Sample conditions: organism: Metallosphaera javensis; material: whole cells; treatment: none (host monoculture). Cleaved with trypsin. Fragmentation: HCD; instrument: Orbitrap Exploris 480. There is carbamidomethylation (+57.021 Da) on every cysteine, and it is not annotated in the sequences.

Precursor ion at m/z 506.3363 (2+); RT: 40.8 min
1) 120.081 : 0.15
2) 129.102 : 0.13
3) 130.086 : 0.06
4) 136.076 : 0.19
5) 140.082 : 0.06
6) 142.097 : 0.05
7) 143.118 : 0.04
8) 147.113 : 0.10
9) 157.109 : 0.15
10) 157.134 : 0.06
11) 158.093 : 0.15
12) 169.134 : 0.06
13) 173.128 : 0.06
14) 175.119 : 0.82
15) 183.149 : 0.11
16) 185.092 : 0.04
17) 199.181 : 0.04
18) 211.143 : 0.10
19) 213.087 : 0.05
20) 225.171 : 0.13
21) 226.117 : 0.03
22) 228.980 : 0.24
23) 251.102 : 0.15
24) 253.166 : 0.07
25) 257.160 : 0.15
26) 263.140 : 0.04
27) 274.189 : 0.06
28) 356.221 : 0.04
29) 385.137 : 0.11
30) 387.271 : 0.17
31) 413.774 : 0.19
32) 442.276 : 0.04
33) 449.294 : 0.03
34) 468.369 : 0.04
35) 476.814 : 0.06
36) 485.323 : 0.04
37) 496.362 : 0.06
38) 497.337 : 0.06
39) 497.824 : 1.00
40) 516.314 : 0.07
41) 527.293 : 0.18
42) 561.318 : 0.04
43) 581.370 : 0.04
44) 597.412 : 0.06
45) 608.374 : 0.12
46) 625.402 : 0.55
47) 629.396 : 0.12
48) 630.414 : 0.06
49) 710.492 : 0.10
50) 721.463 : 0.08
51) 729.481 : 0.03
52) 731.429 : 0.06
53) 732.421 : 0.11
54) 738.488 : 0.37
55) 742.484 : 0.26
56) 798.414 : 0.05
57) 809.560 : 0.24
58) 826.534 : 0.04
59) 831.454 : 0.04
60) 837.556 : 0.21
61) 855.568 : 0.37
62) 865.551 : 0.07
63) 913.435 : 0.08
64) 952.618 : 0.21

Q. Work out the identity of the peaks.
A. y(1) 175.119, y(2) 274.189, y(3) 387.271, y(4) 516.314, y(5) 629.396, y(6) 742.484, y(7) 855.568, b(4) 496.362, b(5) 625.402, b(6) 738.488, b(7) 837.556, y(1)-H2O 157.109, y(1)-NH3 158.093, y(2)-NH3 257.160, b(2)-NH3 253.166, b(5)-NH3 608.374, b(6)-NH3 721.463, a(4) 468.369, a(5) 597.412, a(6) 710.492, a(7) 809.560, parent-H2O++ 497.337, parent-NH3++ 497.824, internal-LLE 356.221

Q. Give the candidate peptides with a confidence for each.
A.
* RLLLEIVR (confident, 99%)